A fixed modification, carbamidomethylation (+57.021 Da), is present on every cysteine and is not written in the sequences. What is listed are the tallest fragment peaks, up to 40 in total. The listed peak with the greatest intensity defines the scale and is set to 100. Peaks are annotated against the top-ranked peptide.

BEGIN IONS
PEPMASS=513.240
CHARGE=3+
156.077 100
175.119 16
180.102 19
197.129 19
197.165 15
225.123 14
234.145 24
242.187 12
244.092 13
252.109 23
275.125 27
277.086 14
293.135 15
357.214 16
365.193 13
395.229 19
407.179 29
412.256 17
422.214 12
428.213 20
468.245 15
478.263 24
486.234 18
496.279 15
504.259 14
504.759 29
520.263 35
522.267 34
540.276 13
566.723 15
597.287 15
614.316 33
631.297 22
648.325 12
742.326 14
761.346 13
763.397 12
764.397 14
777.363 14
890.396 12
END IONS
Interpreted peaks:
ion	m/z
y1	156.077
y2	293.135
y3	407.179
y4	520.263
y5	648.325
y6	777.363
b2	242.187
b3	357.214
b5	614.316
b6	761.346
b7	890.396
y2-H2O	275.125
y5-NH3	631.297
b4-NH3	468.245
b5-NH3	597.287
int DQ	244.092
int NH	252.109
int EM(+15.99)	277.086
int LNH	365.193
Peptide matches:
  KLDQEM(+15.99)EQLNHH: very strong, 99%
Modifications: oxidation on M6
Elemental formula: C63H100N20O23S
Bonds covered: 9 of 11
Protein: DNA repair protein RAD50 (RAD50, Q92878)
Termini: one end was not made by the enzyme
Order not shown by the fragments: K1-L2, Q4-E5

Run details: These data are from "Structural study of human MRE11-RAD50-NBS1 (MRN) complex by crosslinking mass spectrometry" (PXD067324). The sample was obtained from Homo sapiens. Recorded for this sample: material: purified recombinant MRN complex with ATM and DNA; strain: Expi293F (expression host); treatment: BS3 crosslinking with 80 bp dsDNA, ATP and ATM; extract: in-gel trypsin digest. Proteolytic enzyme: trypsin. Which instrument? Orbitrap Exploris 480. The peak lists were processed by MaxQuant, which moves fragments of known charge to their 1+ m/z.